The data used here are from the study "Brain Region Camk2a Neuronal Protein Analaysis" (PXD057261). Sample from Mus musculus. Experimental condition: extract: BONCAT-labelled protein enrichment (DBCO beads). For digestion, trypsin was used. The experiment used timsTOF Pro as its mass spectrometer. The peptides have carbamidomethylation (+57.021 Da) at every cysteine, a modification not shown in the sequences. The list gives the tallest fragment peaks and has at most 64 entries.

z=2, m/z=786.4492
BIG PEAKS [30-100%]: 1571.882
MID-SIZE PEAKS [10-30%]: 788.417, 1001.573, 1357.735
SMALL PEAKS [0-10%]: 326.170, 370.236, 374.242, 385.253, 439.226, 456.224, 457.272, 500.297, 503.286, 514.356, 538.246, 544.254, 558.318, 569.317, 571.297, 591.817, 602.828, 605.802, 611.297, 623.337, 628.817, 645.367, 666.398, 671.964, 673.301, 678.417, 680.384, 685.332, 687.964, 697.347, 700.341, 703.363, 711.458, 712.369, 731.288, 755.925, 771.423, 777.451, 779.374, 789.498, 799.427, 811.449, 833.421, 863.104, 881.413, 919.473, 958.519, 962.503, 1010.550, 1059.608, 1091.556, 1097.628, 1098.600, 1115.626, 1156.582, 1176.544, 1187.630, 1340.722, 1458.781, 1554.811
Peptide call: ITLENPDIKYPLR [confident]
Calculated mass: 1570.8719 Da
Mass error: +7.6 ppm
Backbone bonds with an ion: 6 of 12
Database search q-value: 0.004
Source protein: NADH-cytochrome b5 reductase 3 (Cyb5r3, Q9DCN2)
Residues the ladder does not order: L3-E4, P6-D7, I8-Y10, P11-R13
Annotation: 385.253 y_3, 789.498 y_6, 1001.573 y_8, 1115.626 y_9, 558.318 y_9 2+, 1357.735 y_11, 1458.781 y_12, 457.272 b_4, 1187.630 b_10, 1097.628 y_9-H2O, 1098.600 y_9-NH3, 1340.722 y_11-NH3, 777.451 precursor-H2O 2+, 1571.882 precursor, 326.170 internal-PDI